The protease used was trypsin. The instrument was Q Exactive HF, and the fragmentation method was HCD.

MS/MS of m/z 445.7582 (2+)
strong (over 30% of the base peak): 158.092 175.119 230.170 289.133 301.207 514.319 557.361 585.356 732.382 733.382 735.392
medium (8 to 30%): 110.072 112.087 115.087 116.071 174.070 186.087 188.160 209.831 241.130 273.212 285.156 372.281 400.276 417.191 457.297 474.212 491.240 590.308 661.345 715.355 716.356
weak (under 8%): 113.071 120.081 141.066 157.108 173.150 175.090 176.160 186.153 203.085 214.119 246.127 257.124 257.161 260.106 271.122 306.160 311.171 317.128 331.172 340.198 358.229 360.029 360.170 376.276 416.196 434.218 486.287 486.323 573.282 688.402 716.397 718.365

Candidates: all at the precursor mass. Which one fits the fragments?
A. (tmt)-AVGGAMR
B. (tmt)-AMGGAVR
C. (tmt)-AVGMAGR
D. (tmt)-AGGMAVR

The answer is A. Matched b and y ions per candidate: 11 for A, 4 for B, 9 for C and 5 for D.

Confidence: 0.99
Peak labels:
ion	m/z
immonium R-NH3	112.087
y1-H2O	157.108
y1-NH3	158.092
int(AM-CO)	175.090
y1	175.119
int(GGA)	186.087
int(AM)	203.085
int(VGG)	214.119
cleaved tag	230.170
int(GAM)	260.106
a1	273.212
int(VGGA)	285.156
y2-NH3	289.133
b1	301.207
y2	306.160
int(GGAM)	317.128
y3-NH3	360.170
a2	372.281
b2	400.276
y4-NH3	417.191
y4	434.218
b3	457.297
y5-NH3	474.212
a4	486.323
y5	491.240
b4	514.319
a5	557.361
y6-NH3	573.282
b5	585.356
y6	590.308
a6	688.402
b6	716.397